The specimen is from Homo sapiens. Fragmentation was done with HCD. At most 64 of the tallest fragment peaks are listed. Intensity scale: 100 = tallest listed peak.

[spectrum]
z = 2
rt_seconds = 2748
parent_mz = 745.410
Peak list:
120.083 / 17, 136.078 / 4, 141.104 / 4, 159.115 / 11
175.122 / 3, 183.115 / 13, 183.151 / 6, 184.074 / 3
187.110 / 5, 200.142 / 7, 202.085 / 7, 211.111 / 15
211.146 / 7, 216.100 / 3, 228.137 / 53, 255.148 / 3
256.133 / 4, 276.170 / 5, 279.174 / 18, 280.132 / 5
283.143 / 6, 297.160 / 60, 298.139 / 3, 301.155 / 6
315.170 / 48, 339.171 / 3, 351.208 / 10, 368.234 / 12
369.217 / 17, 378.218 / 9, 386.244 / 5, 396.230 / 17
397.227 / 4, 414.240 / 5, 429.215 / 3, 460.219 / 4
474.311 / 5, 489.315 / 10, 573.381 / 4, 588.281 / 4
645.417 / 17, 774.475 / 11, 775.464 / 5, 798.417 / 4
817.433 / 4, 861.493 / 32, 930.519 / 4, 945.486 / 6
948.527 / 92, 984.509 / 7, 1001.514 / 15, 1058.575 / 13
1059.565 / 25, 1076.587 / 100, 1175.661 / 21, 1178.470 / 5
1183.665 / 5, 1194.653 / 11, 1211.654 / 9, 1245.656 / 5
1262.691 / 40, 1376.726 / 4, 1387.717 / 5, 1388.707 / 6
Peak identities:
279.174  y2
489.315  y4
645.417  y5
861.493  y7
948.527  y8
1076.587  y9
1175.661  y10
1262.691  y11
1376.726  y12
228.137  b2
315.170  b3
414.240  b4
1001.514  b9
1211.654  b11
930.519  y8-H2O
1058.575  y9-H2O
1059.565  y9-NH3
1245.656  y11-NH3
211.111  b2-NH3
297.160  b3-H2O
396.230  b4-H2O
200.142  a2
386.244  a4
1183.665  a11
159.115  int SV-CO
183.151  int PL-CO
184.074  int NS-H2O
187.110  int SV
202.085  int NS
211.146  int PL
216.100  int QS
283.143  int NSV-H2O
301.155  int NSV
429.215  int NSVQ
460.219  int SSER
120.083  imm(F)
Proposed sequence: LNSVQSSERPLFL
Est. probability: 99%
Modifications: none; Formula: C66H108N18O21; Matched intensity: 80%; Bond coverage: 9 of 12; Protein: Fatty acid synthase (FASN, P49327); Residues: 2234-2246; Taxon: Homo sapiens; Precursor neutral mass: 1488.805 Da